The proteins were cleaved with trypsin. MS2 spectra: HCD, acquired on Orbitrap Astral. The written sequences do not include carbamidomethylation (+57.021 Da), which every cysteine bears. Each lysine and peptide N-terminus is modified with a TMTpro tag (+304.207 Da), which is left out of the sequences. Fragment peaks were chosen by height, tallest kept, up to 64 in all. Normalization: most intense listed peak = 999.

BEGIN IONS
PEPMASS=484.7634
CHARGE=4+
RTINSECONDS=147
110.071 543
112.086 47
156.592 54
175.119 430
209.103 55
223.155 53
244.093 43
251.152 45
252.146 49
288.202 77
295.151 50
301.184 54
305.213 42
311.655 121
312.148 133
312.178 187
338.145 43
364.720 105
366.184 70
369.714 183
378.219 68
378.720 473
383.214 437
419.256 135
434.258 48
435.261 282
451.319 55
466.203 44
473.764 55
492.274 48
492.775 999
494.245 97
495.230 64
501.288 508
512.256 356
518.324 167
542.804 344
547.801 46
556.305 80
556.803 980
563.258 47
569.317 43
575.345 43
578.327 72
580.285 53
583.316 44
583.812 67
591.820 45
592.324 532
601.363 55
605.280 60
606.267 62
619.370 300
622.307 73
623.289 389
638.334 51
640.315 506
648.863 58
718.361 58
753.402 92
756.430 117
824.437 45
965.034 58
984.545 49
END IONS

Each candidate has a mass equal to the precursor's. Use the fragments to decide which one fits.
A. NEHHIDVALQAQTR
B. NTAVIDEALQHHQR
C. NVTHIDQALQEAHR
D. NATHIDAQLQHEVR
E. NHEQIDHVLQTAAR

C
Matches among the b and y ions: 2 for A, 2 for B, 19 for C, 2 for D and 3 for E.

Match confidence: 99%
Peak annotations: {"492.775": "b6^2+", "556.803": "b7^2+", "110.071": "imm(H)", "592.324": "b8^2+", "640.315": "y5", "378.720": "b4^2+", "383.214": "y3", "175.119": "y1", "623.289": "y5-NH3", "512.256": "y4", "619.370": "b3", "435.261": "b5^2+", "312.178": "y2", "369.714": "b4-H2O^2+", "518.324": "b2", "419.256": "b1", "312.148": "y5-NH3^2+", "311.655": "y5-H2O^2+", "756.430": "b4", "494.245": "y4-H2O", "753.402": "y6", "622.307": "y5-H2O", "366.184": "y3-NH3", "583.812": "b8-NH3^2+", "495.230": "y4-NH3", "648.863": "b9^2+", "209.103": "int. AH", "601.363": "b3-H2O", "156.592": "y2^2+", "295.151": "y2-NH3", "984.545": "b6", "112.086": "imm(R-NH3)", "547.801": "b7-H2O^2+", "824.437": "y7", "466.203": "int. QEAH", "583.316": "b8-H2O^2+", "338.145": "int. EAH", "244.093": "int. DQ", "305.213": "whole tag"}